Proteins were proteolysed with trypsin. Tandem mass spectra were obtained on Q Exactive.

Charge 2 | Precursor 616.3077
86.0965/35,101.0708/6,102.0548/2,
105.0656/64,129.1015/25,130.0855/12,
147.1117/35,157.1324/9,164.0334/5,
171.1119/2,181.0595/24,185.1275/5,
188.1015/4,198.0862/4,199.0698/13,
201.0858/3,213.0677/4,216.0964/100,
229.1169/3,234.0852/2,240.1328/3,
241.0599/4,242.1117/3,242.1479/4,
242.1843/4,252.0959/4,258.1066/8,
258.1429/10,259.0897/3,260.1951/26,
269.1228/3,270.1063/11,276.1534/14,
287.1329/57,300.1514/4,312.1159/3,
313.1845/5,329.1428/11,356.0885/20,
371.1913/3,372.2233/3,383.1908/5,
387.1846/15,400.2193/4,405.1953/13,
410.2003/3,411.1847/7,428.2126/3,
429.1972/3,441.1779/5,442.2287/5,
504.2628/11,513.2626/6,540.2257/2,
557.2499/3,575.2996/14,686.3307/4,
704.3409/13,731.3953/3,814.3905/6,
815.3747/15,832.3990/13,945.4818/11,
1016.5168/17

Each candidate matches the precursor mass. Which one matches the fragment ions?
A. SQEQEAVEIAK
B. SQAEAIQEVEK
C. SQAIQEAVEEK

C fits best.

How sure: secure
Assignments: 216.0964 (b2), 287.1329 (b3), 86.0965 (immonium L/I), 147.1117 (y1), 129.1015 (y1-H2O), 1016.5168 (y9), 815.3747 (y7-NH3), 387.1846 (y3-H2O), 276.1534 (y2), 575.2996 (y5), 405.1953 (y3), 199.0698 (b2-NH3), 704.3409 (y6), 832.3990 (y7), 130.0855 (y1-NH3), 504.2628 (y4), 329.1428 (internal QEA), 270.1063 (b3-NH3), 945.4818 (y8), 258.1429 (y2-H2O), 157.1324 (internal AI-CO), 258.1066 (internal QE), 814.3905 (y7-H2O), 101.0708 (immonium Q), 442.2287 (internal AIQE), 313.1845 (internal QAI), 383.1908 (b4-NH3), 185.1275 (internal AI), 242.1479 (internal IQ), 188.1015 (a2), 686.3307 (y6-H2O), 300.1514 (internal EAV), 198.0862 (b2-H2O), 400.2193 (b4), 229.1169 (internal VE), 371.1913 (internal IQE), 428.2126 (internal QEAV), 259.0897 (internal EE), 201.0858 (internal EA), 372.2233 (a4), 429.1972 (internal EAVE), 269.1228 (b3-H2O), 171.1119 (internal AV), 102.0548 (immonium E)